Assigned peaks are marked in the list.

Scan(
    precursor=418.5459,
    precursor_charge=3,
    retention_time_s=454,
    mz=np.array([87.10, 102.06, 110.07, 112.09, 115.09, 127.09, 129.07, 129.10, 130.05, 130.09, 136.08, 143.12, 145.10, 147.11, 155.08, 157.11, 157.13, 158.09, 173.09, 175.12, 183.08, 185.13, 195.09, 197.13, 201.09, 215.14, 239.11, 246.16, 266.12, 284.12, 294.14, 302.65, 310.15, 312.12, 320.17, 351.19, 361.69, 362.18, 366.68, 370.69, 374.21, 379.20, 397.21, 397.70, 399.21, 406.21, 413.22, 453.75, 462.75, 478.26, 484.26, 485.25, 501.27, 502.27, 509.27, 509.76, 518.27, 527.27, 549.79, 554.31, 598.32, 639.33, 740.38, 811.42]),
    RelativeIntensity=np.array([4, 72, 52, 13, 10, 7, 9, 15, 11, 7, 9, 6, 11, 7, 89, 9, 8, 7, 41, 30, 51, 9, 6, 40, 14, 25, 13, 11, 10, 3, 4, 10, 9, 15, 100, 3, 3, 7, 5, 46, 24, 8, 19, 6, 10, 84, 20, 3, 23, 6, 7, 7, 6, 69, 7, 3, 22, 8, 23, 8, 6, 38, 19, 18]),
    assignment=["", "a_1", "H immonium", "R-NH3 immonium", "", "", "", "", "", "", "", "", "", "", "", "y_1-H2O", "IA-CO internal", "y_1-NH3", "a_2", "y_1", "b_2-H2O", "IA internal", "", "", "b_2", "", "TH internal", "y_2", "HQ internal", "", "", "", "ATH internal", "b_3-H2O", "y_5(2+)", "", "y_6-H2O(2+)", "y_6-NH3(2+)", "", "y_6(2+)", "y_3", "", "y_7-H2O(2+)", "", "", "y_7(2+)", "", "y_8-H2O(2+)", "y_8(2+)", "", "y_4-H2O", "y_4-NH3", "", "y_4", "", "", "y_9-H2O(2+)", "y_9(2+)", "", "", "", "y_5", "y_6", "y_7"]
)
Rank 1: EAEIATHQQAR, probability 99%
PTMs: none
Molecular formula: C51H84N18O19
Theoretical neutral mass: 1252.6160 Da
Precursor error: -0.1 ppm
Matched intensity: 69%
Neutral mass: 1252.616 Da

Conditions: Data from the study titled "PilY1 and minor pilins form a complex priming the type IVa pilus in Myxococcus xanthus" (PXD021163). The sample originates from Myxococcus xanthus DK 1622. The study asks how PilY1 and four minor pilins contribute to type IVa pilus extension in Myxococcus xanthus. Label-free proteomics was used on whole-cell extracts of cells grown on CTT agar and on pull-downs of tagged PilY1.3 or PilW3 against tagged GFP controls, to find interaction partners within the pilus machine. The sample: strain: DK1622 derivative. Enzyme: trypsin. The mass spectrometer was Q Exactive.